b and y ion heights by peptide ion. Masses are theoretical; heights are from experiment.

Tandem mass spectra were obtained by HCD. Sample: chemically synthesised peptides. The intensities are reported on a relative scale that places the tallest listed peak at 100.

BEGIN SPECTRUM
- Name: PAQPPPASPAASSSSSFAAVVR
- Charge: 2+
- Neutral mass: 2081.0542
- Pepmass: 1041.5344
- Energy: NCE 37
MZ & Rel. Int. [%] & assignment \\
169.097 & 22 & b2 \\
175.119 & 14 & y1 \\
274.187 & 4 & y2 \\
297.156 & 28 & b3 \\
394.208 & 14 & b4 \\
515.330 & 6 & y5 \\
668.846 & 7 & y14^2 \\
749.430 & 5 & y7 \\
796.407 & 13 & y17^2 \\
836.462 & 10 & y8 \\
844.934 & 100 & y18^2 \\
893.460 & 27 & y19^2 \\
923.495 & 7 & y9 \\
1010.527 & 13 & y10 \\
1097.559 & 23 & y11 \\
1168.596 & 16 & y12 \\
1239.633 & 10 & y13 \\
1336.686 & 72 & y14 \\
1423.718 & 23 & y15 \\
1494.755 & 8 & y16 \\
1591.807 & 44 & y17 \\
1688.860 & 32 & y18 \\
1785.913 & 17 & y19 \\
END SPECTRUM

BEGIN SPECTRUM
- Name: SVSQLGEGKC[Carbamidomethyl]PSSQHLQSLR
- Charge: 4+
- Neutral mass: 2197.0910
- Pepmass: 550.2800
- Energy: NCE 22
MZ & Rel. Int. [%] & assignment \\
175.119 & 1 & y1 \\
187.108 & 16 & b2 \\
274.140 & 2 & b3 \\
384.876 & 1 & y10^3 \\
402.198 & 1 & b4 \\
438.219 & 1 & y11^3 \\
443.735 & 1 & b9^2 \\
480.917 & 1 & y12^3 \\
484.767 & 1 & y8^2 \\
499.925 & 2 & y13^3 \\
503.294 & 1 & y4 \\
515.282 & 2 & b5 \\
523.750 & 1 & b10^2 \\
528.283 & 1 & y9^2 \\
542.939 & 1 & y14^3 \\
561.946 & 16 & y15^3 \\
565.942 & 1 & b16^3 \\
576.810 & 5 & y10^2 \\
599.641 & 8 & y16^3 \\
616.378 & 1 & y5 \\
642.327 & 4 & y17^3 \\
656.825 & 2 & y11^2 \\
671.337 & 100 & y18^3 \\
701.346 & 1 & b7 \\
704.360 & 1 & y19^3 \\
749.383 & 1 & y13^2 \\
753.437 & 1 & y6 \\
842.415 & 1 & y15^2 \\
898.957 & 1 & y16^2 \\
END SPECTRUM

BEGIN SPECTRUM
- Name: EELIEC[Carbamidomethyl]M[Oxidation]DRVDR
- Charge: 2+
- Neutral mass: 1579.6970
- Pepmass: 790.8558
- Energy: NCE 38
MZ & Rel. Int. [%] & assignment \\
175.119 & 100 & y1 \\
259.092 & 81 & b2 \\
290.146 & 11 & y2 \\
372.177 & 43 & b3 \\
389.214 & 11 & y3 \\
484.208 & 7 & y7^2 \\
545.315 & 16 & y4 \\
END SPECTRUM

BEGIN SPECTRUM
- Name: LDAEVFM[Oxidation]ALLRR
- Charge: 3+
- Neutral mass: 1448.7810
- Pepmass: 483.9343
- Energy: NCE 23
MZ & Rel. Int. [%] & assignment \\
175.119 & 1 & y1 \\
229.118 & 24 & b2 \\
300.155 & 4 & b3 \\
314.716 & 1 & y5^2 \\
388.234 & 1 & y6^2 \\
429.198 & 2 & b4 \\
461.768 & 12 & y7^2 \\
511.302 & 21 & y8^2 \\
528.266 & 1 & b5 \\
575.824 & 19 & y9^2 \\
611.342 & 100 & y10^2 \\
668.856 & 73 & y11^2 \\
END SPECTRUM

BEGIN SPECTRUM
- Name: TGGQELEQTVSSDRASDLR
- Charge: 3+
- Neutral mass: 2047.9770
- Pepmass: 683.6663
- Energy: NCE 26
MZ & Rel. Int. [%] & assignment \\
159.076 & 15 & b2 \\
175.119 & 2 & y1 \\
216.098 & 7 & b3 \\
288.203 & 75 & y2 \\
344.156 & 25 & b4 \\
359.204 & 3 & y6^2 \\
460.233 & 4 & y8^2 \\
473.199 & 16 & b5 \\
503.749 & 15 & y9^2 \\
553.283 & 8 & y10^2 \\
561.299 & 1 & y5 \\
586.283 & 9 & b6 \\
603.807 & 20 & y11^2 \\
667.837 & 44 & y12^2 \\
715.326 & 6 & b7 \\
717.400 & 2 & y6 \\
732.358 & 93 & y13^2 \\
744.850 & 1 & b14^2 \\
788.900 & 100 & y14^2 \\
843.384 & 2 & b8 \\
853.421 & 95 & y15^2 \\
881.398 & 18 & b17^2 \\
917.451 & 9 & y16^2 \\
937.940 & 3 & b18^2 \\
944.432 & 1 & b9 \\
945.961 & 25 & y17^2 \\
974.472 & 14 & y18^2 \\
1043.500 & 1 & b10 \\
END SPECTRUM